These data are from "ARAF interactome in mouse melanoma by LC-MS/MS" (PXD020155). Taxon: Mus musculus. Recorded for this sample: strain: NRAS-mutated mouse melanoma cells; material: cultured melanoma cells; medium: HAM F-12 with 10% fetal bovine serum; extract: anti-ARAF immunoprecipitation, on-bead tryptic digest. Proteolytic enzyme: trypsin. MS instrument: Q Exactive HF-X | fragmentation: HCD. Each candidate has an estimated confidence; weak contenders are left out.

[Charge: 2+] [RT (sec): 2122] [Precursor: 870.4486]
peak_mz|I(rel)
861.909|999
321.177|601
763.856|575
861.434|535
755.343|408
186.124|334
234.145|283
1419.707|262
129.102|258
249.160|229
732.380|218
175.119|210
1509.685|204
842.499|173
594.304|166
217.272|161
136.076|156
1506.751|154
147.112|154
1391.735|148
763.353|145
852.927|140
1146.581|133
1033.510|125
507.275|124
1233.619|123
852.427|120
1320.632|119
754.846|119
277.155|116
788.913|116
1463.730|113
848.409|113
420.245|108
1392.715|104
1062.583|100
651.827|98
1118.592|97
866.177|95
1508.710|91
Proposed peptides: {"YLGTQDRAQLSSVSSK": "secure, 99%"}
Modified residues: none | Bonds covered: 10 of 15 | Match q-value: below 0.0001 | Source protein: Zinc finger CCCH-type antiviral protein 1 (Zc3hav1, Q3UPF5) | Protein's organism: Mus musculus | Order taken from the database: G3-D6, R7-Q9
Fragment ions:
ion	m/z
y_1-H2O+	129.102
immonium Y	136.076
y_1+	147.112
y_2+	234.145
a_2+	249.160
b_2+	277.155
y_3+	321.177
y_4+	420.245
y_5+	507.275
y_6+	594.304
b_12-H2O++	651.827
y_14++	732.380
y_15++	788.913
p-H2O++	861.434
b_9+	1033.510
y_10+	1062.583
a_10+	1118.592
b_10+	1146.581
b_11+	1233.619
b_12+	1320.632
b_13+	1419.707
y_14+	1463.730
b_14+	1506.751